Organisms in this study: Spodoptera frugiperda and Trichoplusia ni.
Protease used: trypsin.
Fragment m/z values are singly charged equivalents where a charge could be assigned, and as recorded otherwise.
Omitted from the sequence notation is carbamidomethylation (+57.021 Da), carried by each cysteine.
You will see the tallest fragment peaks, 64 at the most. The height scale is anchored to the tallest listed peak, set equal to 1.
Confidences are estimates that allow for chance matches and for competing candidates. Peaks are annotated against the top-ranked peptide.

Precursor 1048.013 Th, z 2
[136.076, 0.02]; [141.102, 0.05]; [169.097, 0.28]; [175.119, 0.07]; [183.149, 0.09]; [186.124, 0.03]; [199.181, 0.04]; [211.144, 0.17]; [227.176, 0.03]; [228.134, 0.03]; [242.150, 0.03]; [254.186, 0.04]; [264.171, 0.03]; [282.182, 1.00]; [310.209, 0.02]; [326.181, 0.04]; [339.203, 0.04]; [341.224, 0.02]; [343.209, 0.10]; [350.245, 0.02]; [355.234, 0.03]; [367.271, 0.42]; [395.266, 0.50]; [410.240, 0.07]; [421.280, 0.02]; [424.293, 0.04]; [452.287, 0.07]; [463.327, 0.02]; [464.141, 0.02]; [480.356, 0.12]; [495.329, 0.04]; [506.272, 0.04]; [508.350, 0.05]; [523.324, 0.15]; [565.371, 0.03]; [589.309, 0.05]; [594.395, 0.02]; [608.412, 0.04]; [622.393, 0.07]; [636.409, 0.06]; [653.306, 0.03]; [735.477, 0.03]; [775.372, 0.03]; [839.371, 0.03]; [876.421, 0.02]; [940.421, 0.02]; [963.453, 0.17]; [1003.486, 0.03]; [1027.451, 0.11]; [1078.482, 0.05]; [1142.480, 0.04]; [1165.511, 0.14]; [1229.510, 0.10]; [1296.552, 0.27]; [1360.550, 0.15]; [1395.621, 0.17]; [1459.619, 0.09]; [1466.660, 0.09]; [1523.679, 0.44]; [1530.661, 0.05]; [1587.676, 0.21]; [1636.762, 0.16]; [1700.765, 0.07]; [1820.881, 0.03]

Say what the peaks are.
136.076 [Imm-Y], 141.102 [int PA-CO], 169.097 [int PA], 175.119 [y1+], 183.149 [a2+], 199.181 [int LI-CO], 211.144 [b2+], 227.176 [int LI], 228.134 [int GAV], 242.150 [int IGA], 254.186 [a3+], 264.171 [b3-H2O+], 282.182 [b3+], 326.181 [y3-NH3+], 341.224 [int IGAV], 343.209 [y3+], 355.234 [int ALIG], 367.271 [a4+], 395.266 [b4+], 452.287 [int PALIG], 480.356 [a5+], 506.272 [y4+], 508.350 [b5+], 523.324 [int PALIGA], 565.371 [b6+], 589.309 [y5-CH4SO+], 608.412 [a7+], 636.409 [b7+], 653.306 [y5+], 735.477 [b8+], 775.372 [y7-CH4SO+], 839.371 [y7+], 876.421 [y8-CH4SO+], 940.421 [y8+], 963.453 [y9-CH4SO+], 1027.451 [y9+], 1078.482 [y10-CH4SO+], 1142.480 [y10+], 1165.511 [y11-CH4SO+], 1229.510 [y11+], 1296.552 [y12-CH4SO+], 1360.550 [y12+], 1395.621 [y13-CH4SO+], 1459.619 [y13+], 1466.660 [y14-CH4SO+], 1523.679 [y15-CH4SO+], 1530.661 [y14+], 1587.676 [y15+], 1636.762 [y16-CH4SO+], 1700.765 [y16+], 1820.881 [y18-CH4SO+]

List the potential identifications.
LPALIGAVMSDSTGEM[+15.9949]YPAR
Chance of being right: 99%

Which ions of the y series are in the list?
y1, y3, y4, y5, y7, y8, y9, y10, y11, y12, y13, y14, y15 and y16.

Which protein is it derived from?
BCL2-associated athanogene 6 (LOC118268583, A0A9R0D3S9, Spodoptera frugiperda), residues 940 to 959 (shared; other genes: 1).

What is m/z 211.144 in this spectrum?
The signal at m/z 211.144 corresponds to b2+, namely the first 2 residues (LP), charge 1+.

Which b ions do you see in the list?
b2, b3, b4, b5, b6, b7 and b8.